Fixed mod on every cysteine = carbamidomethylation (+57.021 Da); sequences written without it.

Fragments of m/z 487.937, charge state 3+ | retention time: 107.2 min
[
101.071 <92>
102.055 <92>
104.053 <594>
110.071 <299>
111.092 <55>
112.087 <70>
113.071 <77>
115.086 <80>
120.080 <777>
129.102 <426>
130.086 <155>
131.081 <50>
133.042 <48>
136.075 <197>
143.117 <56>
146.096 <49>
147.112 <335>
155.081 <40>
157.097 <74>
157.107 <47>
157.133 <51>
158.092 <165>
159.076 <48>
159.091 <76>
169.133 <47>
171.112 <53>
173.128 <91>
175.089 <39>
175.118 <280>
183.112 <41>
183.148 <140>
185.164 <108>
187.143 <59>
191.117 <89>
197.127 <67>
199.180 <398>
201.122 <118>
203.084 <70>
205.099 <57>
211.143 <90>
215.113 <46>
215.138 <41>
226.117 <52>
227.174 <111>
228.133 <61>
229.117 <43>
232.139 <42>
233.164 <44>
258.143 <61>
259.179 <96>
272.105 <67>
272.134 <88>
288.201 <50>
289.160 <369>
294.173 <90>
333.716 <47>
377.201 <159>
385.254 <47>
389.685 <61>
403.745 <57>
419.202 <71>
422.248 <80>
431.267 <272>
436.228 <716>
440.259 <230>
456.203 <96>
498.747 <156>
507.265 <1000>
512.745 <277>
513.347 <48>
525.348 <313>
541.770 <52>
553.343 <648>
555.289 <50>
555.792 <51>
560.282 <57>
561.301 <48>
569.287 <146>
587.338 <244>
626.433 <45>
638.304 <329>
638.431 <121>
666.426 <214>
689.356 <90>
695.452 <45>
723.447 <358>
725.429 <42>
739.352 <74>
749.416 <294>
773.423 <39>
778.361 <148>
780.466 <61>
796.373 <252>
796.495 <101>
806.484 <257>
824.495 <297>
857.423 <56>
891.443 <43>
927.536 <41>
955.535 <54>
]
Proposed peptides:
1. RPVSILGTMAFGGR (99%)
Modified residues: none | Calculated monoisotopic mass: 1460.7922 Da | Bonds covered: 11 of 13 | Protein match: Aldo-keto reductase family 7, member A3 (aflatoxin aldehyde reductase) (AKR7L, A0A671VY32) | Observed mass: 1460.789 Da | Stretches of unproven order: R1-V3
Interpreted peaks: 507.27 y5, 120.08 Imm-F, 436.23 y4, 553.34 b5, 104.05 Imm-M, 199.18 int. IL-CO, 289.16 y3, 723.45 b7, 638.30 y6, 525.35 a5, 824.50 b8, 175.12 y1, 806.48 b8-H2O, 796.37 y8, 440.26 b4, 666.43 b6, 158.09 y1-NH3, 778.36 y8-H2O, 638.43 a6, 201.12 int. SI, 227.17 int. IL, 796.50 a8, 173.13 int. SI-CO, 272.13 y3-NH3, 422.25 b4-H2O, 739.35 y7, 419.20 y4-NH3, 112.09 Imm-R-NH3, 203.08 int. MA, 197.13 int. PV, 389.69 y8-H2O++, 403.75 b8-H2O++, 143.12 int. LG-CO, 955.54 b9, 171.11 int. LG, 555.79 y11++ iso1, 555.29 y11++, 131.08 int. GT-CO, 159.08 int. GT, 169.13 int. PV-CO, 333.72 b6++, 157.11 y1-H2O, 215.11 y2-NH3, 695.45 a7, 891.44 y9-H2O, 232.14 y2, 183.11 int. SI-H2O, 927.54 a9, 175.09 int. MA-CO

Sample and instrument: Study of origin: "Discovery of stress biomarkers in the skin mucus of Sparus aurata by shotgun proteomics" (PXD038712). Source organism: Sparus aurata. Experimental condition: material: skin mucus; treatment: hypoxia. The protease used was trypsin. MS used: Q Exactive.